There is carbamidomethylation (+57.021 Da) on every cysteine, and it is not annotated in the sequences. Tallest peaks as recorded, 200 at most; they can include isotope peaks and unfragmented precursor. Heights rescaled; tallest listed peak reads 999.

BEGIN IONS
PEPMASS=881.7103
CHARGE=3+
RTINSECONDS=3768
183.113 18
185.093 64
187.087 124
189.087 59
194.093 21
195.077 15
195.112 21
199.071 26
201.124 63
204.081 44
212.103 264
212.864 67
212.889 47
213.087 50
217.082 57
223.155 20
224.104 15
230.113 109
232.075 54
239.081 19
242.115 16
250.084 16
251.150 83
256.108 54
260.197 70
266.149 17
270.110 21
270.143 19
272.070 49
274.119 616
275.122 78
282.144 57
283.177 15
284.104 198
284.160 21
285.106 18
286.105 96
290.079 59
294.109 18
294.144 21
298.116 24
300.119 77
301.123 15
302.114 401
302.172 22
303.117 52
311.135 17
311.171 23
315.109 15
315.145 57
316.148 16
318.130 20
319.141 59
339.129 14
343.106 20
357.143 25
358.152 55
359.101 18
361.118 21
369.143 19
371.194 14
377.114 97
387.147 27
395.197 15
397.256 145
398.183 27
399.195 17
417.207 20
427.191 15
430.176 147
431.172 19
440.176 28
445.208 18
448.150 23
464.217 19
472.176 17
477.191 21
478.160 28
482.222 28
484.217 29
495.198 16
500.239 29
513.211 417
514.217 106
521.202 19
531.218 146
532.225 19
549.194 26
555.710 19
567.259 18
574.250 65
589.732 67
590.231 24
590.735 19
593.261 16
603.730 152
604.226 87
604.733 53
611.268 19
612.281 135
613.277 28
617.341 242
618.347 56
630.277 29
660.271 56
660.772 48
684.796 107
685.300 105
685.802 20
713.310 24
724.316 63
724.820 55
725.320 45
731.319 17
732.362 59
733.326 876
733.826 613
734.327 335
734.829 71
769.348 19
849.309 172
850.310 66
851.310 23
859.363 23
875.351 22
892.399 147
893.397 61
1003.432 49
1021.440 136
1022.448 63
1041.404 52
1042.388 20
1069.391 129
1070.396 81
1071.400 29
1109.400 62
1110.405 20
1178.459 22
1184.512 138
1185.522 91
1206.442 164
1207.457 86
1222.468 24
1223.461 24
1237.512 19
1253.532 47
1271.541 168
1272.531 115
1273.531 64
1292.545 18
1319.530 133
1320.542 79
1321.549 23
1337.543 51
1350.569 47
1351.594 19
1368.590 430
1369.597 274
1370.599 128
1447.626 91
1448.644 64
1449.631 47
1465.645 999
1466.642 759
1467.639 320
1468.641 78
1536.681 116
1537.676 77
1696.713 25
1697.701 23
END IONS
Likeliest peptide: DWQTVTSECAPPSYECDGYHLK
Certainty: firm, 99%
Molecular formula: C114H163N29O40S2
Precursor error: +1.4 ppm
Matched intensity: 76%
Observed mass: 2642.109 Da
Residues the ladder does not order: D1-W2, V5-E8, G18-Y19, L21-K22
Assignments:
internal TV-H2O	183.113
internal PS	185.093
internal TS	189.087
internal PP	195.112
internal SE-H2O	199.071
internal TV	201.124
internal CA-CO	204.081
internal QT-H2O	212.103
internal SE	217.082
internal HL-CO	223.155
internal QT	230.113
internal CA	232.075
internal HL	251.150
y2	260.197
internal APP	266.149
internal EC-H2O	272.070
a2	274.119
a2+i	275.122
internal PPS	282.144
b2-H2O	284.104
internal TVT-H2O	284.160
b2-H2O+i	285.106
internal EC	290.079
internal TSE-H2O	300.119
internal TSE-H2O+i	301.123
b2	302.114
internal TVT	302.172
b2+i	303.117
internal WQ	315.145
internal WQ+i	316.148
internal TSE	318.130
internal ECA-H2O	343.106
internal GYH	358.152
internal SEC-H2O	359.101
internal ECA	361.118
internal SEC	377.114
y3	397.256
b3	430.176
internal PPSY	445.208
internal SECA	448.150
internal TSEC	478.160
b4-H2O	513.211
b4-H2O+i	514.217
b4	531.218
b4+i	532.225
internal PPSYE	574.250
b5-H2O	612.281
y5	617.341
y5+i	618.347
y11^2	684.796
y11^2+i	685.300
y11^2+2i	685.802
y12-H2O^2	724.316
y12-H2O^2+i	724.820
y12-H2O^2+2i	725.320
y6	732.362
y12^2	733.326
y12^2+i	733.826
y12^2+2i	734.327
y12^2+3i	734.829
y7	892.399
y7+i	893.397
y8-H2O	1003.432
y8	1021.440
y8+i	1022.448
y9	1184.512
y9+i	1185.522
y10-H2O	1253.532
y10	1271.541
y11-H2O	1350.569
y11	1368.590
y11+i	1369.597
y11+2i	1370.599
y12-H2O	1447.626
y12	1465.645
y12+i	1466.642
y12+2i	1467.639
y12+3i	1468.641
y13	1536.681
y13+i	1537.676
y14	1696.713

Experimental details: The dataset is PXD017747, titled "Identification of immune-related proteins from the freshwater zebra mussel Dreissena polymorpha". The biological source of the sample is Dreissena polymorpha. Proteins were subjected to digestion with trypsin. Data were collected on Q Exactive HF.